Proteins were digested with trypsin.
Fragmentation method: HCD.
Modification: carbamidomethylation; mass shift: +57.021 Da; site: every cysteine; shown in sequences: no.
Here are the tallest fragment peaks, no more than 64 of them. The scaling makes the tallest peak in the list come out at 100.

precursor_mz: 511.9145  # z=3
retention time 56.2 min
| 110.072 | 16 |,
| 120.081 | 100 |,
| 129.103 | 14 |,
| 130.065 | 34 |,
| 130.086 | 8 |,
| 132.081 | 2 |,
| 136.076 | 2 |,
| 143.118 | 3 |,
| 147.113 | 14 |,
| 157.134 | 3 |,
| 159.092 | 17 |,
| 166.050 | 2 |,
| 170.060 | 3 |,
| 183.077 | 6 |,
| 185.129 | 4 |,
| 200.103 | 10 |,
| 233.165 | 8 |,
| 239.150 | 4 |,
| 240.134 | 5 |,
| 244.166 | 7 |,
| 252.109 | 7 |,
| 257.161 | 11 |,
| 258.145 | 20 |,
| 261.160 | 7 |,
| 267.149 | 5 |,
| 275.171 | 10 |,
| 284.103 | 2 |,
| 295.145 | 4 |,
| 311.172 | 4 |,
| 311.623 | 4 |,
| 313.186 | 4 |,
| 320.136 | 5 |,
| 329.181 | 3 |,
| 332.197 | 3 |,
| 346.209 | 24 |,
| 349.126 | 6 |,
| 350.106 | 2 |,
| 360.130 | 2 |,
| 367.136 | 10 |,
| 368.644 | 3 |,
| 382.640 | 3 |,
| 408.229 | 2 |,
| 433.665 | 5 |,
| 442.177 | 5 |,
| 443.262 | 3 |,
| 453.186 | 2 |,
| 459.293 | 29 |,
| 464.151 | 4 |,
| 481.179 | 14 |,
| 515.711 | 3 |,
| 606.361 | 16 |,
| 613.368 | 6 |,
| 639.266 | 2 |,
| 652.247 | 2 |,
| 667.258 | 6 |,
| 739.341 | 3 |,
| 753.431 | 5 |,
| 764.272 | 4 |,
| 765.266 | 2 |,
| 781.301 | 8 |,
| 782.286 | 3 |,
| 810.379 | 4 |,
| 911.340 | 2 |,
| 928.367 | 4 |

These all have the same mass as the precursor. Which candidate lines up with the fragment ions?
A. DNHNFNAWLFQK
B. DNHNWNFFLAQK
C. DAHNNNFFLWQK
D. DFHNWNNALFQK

B fits best. Matched b and y fragment ions: 4 for A, 11 for B, 2 for C and 4 for D.

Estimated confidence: near certain, 99%
Ions assigned: 147.113 -> y1, 275.171 -> y2, 346.209 -> y3, 459.293 -> y4, 606.361 -> y5, 753.431 -> y6, 367.136 -> b3, 481.179 -> b4, 667.258 -> b5, 781.301 -> b6, 928.367 -> b7, 129.103 -> y1-18, 130.086 -> y1-17, 257.161 -> y2-18, 258.145 -> y2-17, 329.181 -> y3-17, 349.126 -> b3-18, 350.106 -> b3-17, 464.151 -> b4-17, 764.272 -> b6-17, 382.640 -> b6-17^2, 911.340 -> b7-17, 453.186 -> a4, 639.266 -> a5, 157.134 -> int. LA-28, 185.129 -> int. LA, 200.103 -> int. AQ, 233.165 -> int. FL-28, 252.109 -> int. NH, 261.160 -> int. FL, 267.149 -> int. FF-28, 295.145 -> int. FF, 313.186 -> int. LAQ, 332.197 -> int. FLA, 408.229 -> int. FFL, 110.072 -> Imm-H, 120.081 -> Imm-F, 159.092 -> Imm-W